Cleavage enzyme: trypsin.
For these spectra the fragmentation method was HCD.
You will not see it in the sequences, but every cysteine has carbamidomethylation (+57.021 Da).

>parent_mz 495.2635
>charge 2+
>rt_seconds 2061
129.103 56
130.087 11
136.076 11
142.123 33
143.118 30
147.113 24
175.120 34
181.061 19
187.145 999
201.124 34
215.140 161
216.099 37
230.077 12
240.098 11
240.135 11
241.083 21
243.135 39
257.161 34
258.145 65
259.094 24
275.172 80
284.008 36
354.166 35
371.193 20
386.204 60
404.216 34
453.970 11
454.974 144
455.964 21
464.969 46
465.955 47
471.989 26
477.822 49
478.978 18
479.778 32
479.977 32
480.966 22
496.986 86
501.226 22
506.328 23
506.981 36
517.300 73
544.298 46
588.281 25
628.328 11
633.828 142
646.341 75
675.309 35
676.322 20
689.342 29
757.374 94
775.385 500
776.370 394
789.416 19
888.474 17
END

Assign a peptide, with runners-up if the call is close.
  TIEELQ(deam)QK (almost certain)

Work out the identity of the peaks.
m/z 147.113: y1
m/z 275.172: y2
m/z 404.216: y3
m/z 517.300: y4
m/z 646.341: y5
m/z 775.385: y6
m/z 888.474: y7
m/z 215.140: b2
m/z 129.103: y1-H2O
m/z 130.087: y1-NH3
m/z 257.161: y2-H2O
m/z 258.145: y2-NH3
m/z 386.204: y3-H2O
m/z 628.328: y5-H2O
m/z 757.374: y6-H2O
m/z 187.145: a2
m/z 241.083: int EE-H2O
m/z 243.135: int IE
m/z 259.094: int EE
m/z 371.193: int LQ(deam)Q